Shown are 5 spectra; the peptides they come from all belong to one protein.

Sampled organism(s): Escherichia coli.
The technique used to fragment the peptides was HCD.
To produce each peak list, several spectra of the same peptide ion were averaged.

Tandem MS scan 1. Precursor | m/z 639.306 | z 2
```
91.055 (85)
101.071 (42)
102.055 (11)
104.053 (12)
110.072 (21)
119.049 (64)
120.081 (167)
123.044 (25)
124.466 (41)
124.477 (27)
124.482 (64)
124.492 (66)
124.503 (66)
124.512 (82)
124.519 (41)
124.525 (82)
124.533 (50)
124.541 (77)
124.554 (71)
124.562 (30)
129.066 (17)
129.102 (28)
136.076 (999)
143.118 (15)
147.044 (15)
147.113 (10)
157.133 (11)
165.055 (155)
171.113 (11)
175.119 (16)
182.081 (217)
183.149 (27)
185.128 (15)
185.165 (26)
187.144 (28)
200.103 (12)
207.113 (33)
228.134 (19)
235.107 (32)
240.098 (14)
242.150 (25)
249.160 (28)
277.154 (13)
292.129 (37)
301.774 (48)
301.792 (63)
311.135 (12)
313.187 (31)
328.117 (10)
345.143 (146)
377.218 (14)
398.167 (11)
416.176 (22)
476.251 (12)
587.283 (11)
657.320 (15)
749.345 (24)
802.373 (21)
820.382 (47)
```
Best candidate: YAGLSEQALYY
Estimated probability: 0.99
Other candidates: none
Annotation:
immonium Y: 136.076
y1: 182.081
y2: 345.143
b8: 820.382
immonium Q: 101.071
b3: 292.129
a2: 207.113
b2: 235.107
QAL internal: 313.187
LY-CO internal: 249.160
AGL internal: 242.150
b7: 749.345
SEQA internal: 416.176
b8-H2O: 802.373
AG internal: 129.066
y5: 657.320
GL-CO internal: 143.118
AL internal: 185.128
LY internal: 277.154
QA internal: 200.103
QALY internal: 476.251
AL-CO internal: 157.133
GL internal: 171.113
immonium E: 102.055

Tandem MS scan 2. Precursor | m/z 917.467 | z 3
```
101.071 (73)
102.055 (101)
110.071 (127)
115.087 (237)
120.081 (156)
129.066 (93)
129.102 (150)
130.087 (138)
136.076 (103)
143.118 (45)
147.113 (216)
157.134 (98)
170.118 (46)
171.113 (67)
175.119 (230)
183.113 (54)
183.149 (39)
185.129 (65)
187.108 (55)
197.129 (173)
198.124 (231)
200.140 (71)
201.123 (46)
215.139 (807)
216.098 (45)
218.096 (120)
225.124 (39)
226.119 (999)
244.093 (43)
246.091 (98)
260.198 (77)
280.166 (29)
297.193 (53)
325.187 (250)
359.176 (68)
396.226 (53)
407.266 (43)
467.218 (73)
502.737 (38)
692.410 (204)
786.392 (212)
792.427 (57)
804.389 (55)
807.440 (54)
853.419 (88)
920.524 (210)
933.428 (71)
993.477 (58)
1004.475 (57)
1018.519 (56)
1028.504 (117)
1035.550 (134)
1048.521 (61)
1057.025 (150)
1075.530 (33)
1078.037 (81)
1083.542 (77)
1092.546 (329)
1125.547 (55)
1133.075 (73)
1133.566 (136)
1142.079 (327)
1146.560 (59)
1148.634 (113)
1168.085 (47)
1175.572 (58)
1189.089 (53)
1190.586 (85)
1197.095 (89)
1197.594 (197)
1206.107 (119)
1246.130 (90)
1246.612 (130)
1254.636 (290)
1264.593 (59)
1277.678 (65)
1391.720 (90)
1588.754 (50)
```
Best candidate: EIPQVAGSLEEALNELDLDREFLK, carrying a sodium ion in place of a proton (+21.982 Da) at an undetermined site
Estimated probability: 0.99
Other candidates: none
Annotation:
PQ internal: 226.119
a2: 215.139
y19^2: 1092.546
y20^2: 1142.079
y22^2: 1254.636
PQV internal: 325.187
PQ-CO internal: 198.124
y1: 147.113
y7: 920.524
y5: 692.410
y21-NH3^2: 1197.594
immonium F: 120.081
y18^2: 1057.025
y1-H2O: 129.102
y1-NH3: 130.087
y20-NH3^2: 1133.566
y8: 1035.550
y21^2: 1206.107
y9: 1148.634
a1: 102.055
AL-CO internal: 157.134
AG internal: 129.066
y11: 1391.720
y21-H2O^2: 1197.095
y2: 260.198
y19-H2O^2: 1083.542
immonium Q: 101.071
y20-H2O^2: 1133.075
VA internal: 171.113
y10: 1277.678
AL internal: 185.129
y18-NH3^2: 1048.521
y8-NH3: 1018.519
y6: 807.440
SL-H2O internal: 183.113
PQVA internal: 396.226
SL internal: 201.123
VA-CO internal: 143.118
AGS internal: 216.098
NE internal: 244.093
y3: 407.266
b2-H2O: 225.124

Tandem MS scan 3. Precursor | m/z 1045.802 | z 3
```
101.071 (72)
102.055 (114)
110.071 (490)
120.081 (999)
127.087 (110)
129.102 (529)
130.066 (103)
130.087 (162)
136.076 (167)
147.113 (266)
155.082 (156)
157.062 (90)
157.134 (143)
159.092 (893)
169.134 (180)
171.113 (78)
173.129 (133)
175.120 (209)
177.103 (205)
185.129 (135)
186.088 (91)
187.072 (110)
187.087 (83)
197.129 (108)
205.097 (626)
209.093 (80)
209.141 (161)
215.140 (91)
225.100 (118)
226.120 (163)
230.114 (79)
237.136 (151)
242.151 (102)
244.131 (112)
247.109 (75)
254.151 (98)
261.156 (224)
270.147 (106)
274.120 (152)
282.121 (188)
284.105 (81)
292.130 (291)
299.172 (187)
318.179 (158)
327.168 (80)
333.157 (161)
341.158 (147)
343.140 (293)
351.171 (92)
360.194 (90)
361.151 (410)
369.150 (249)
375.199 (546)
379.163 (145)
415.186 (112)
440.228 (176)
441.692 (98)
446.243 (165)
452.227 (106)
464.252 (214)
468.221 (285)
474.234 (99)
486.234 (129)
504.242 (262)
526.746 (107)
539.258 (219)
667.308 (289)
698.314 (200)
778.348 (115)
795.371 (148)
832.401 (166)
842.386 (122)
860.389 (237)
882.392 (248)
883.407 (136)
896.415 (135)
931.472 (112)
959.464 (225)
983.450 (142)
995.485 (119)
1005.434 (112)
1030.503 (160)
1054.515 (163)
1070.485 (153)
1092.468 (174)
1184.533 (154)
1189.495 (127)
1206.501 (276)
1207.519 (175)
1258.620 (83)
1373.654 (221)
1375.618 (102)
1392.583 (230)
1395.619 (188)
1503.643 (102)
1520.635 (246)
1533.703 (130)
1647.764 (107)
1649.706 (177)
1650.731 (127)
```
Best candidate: FGSSISGSHVAIDDIEGAWNSSTQYEGGNK plus a sodium ion in place of a proton (+21.982 Da), site not determined
Estimated probability: 0.99
Other candidates: none
Annotation:
immonium F: 120.081
immonium W: 159.092
b2: 205.097
y4: 375.199
y1-H2O: 129.102
immonium H: 110.071
b4-H2O: 361.151
b3: 292.130
y6: 667.308
y1: 147.113
y5: 504.242
SGSH internal: 369.150
b9: 860.389
b10: 959.464
y2: 261.156
a2: 177.103
b14^2: 698.314
GSH internal: 282.121
b14: 1395.619
immonium Y: 136.076
a9: 832.401
y1-NH3: 130.087
HV-CO internal: 209.141
b11: 1030.503
y3: 318.179
y11: 1184.533
y10: 1070.485
b3-H2O: 274.120
HV internal: 237.136
y7: 795.371
b4: 379.163
AI-CO internal: 157.134
y9: 983.450
b18^2: 883.407
y8: 896.415
AI internal: 185.129
y5-H2O: 486.234
b9-H2O: 842.386
SH internal: 225.100
y7-NH3: 778.348
immonium E: 102.055
a10: 931.472
y2-NH3: 244.131
EG internal: 187.072
y10-H2O^2: 526.746
b5-H2O: 474.234
a4: 351.171
b13: 1258.620
b2-H2O: 187.087
TQ internal: 230.114
VA internal: 171.113
immonium Q: 101.071

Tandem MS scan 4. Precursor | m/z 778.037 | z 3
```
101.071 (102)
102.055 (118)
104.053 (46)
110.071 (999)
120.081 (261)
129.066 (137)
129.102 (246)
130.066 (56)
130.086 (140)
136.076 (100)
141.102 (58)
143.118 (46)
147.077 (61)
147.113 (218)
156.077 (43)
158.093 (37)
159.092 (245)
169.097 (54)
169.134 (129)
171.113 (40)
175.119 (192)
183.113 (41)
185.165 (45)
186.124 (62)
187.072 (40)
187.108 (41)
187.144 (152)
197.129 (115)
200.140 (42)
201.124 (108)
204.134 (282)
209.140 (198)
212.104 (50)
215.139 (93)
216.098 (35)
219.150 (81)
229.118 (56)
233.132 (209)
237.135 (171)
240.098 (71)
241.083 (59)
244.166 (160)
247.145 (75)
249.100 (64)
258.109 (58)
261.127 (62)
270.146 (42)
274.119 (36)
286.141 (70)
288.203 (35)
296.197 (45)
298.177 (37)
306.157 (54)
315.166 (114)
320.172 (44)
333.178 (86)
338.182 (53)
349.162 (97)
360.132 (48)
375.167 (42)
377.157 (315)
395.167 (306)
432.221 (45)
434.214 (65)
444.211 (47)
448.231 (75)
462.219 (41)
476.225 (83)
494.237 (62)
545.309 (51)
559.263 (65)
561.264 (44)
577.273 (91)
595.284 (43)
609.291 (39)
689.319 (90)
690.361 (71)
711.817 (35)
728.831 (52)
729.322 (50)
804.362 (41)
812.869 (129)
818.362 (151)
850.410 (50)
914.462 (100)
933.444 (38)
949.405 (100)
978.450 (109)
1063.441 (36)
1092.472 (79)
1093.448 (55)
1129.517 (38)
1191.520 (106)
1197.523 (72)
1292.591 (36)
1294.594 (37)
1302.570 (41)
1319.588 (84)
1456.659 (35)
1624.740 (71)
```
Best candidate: EQHVTIPAHQVNAEFFEEGK with a sodium ion in place of a proton (+21.982 Da) (unlocalised)
Estimated probability: 0.99
Other candidates: none
Annotation:
immonium H: 110.071
b3-H2O: 377.157
b3: 395.167
y2: 204.134
immonium F: 120.081
y1-H2O: 129.102
y1: 147.113
HV-CO internal: 209.140
HV internal: 237.135
TI-CO internal: 187.144
y1-NH3: 130.086
y14^2: 812.869
a1: 102.055
TI-H2O internal: 197.129
y3-H2O: 315.166
VT internal: 201.124
immonium Q: 101.071
TI internal: 215.139
b5-H2O: 577.273
y3: 333.178
y11: 1319.588
b4-H2O: 476.225
y9: 1092.472
y14: 1624.740
b2-H2O: 240.098
b6-H2O: 690.361
PAHQ internal: 434.214
y2-H2O: 186.124
b4: 494.237
b2-NH3: 241.083
PA-CO internal: 141.102
b2: 258.109
PA internal: 169.097
PAH internal: 306.157
HVT internal: 338.182
y12^2: 728.831
y12^2 iso1: 729.322
HVT-H2O internal: 320.172
b5: 595.284
y2-NH3: 187.108
y14-NH3^2: 804.362
VT-H2O internal: 183.113
y11-NH3: 1302.570
EG internal: 187.072
y12: 1456.659

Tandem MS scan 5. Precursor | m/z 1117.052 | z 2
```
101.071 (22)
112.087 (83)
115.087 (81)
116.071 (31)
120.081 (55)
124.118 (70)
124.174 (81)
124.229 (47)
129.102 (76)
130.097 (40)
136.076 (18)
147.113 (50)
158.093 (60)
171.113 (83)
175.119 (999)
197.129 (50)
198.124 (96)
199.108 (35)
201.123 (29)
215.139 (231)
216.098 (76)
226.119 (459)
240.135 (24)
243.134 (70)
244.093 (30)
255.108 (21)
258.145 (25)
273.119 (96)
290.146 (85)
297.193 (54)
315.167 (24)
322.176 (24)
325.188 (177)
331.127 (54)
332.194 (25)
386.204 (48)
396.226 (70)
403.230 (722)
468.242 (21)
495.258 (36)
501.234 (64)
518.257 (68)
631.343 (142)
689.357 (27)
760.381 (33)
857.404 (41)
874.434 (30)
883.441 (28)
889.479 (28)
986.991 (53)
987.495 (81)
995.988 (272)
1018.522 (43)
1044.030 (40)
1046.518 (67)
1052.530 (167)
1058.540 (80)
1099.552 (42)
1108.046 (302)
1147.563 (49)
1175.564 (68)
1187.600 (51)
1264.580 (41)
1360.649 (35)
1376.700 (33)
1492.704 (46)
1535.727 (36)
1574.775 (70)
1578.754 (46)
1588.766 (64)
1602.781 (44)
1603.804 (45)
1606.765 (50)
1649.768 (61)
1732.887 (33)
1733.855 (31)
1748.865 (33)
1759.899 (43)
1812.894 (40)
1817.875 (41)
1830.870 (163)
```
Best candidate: EIPQVAGSLEEALNELDLDR with a sodium ion in place of a proton (+21.982 Da) (unlocalised)
Estimated probability: 0.99
Other candidates: none
Annotation:
y1: 175.119
y3: 403.230
PQ internal: 226.119
prec-H2O^2: 1108.046
y18^2: 995.988
a2: 215.139
PQV internal: 325.188
y19^2: 1052.530
b17: 1830.870
y5: 631.343
y2-NH3: 273.119
PQ-CO internal: 198.124
y2: 290.146
immonium R-NH3: 112.087
VA internal: 171.113
y8: 987.495
y9: 1058.540
AGS internal: 216.098
b2: 243.134
a15: 1574.775
PQVA internal: 396.226
b11: 1175.564
y4: 518.257
b10: 1046.518
y4-NH3: 501.234
y15-NH3: 1649.768
y1-NH3: 158.093
y18-H2O^2: 986.991
y10: 1187.600
a11: 1147.563
y3-NH3: 386.204
y14-NH3: 1578.754
b15 iso1: 1603.804
b15: 1602.781
a10: 1018.522
y7-NH3: 857.404
b17-H2O: 1812.894
y19-NH3^2: 1044.030
y16-NH3: 1748.865
y6: 760.381
y7: 874.434
NE internal: 244.093
SL internal: 201.123
y16^2: 883.441
GSL internal: 258.145
VAGS internal: 315.167
GSL-H2O internal: 240.135
b3-H2O: 322.176
immonium Q: 101.071
b4: 468.242

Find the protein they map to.
Glutamine synthetase (glnA, P0A9C5).

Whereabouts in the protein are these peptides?
EQHVTIPAHQVNAEFFEEGK (29-48), FGSSISGSHVAIDDIEGAWNSSTQYEGGNK (141-170), YAGLSEQALYY (288-298), EIPQVAGSLEEALNELDLDR (407-426), EIPQVAGSLEEALNELDLDREFLK (407-430).

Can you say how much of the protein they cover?
A total of 85 of 469 residues (18%).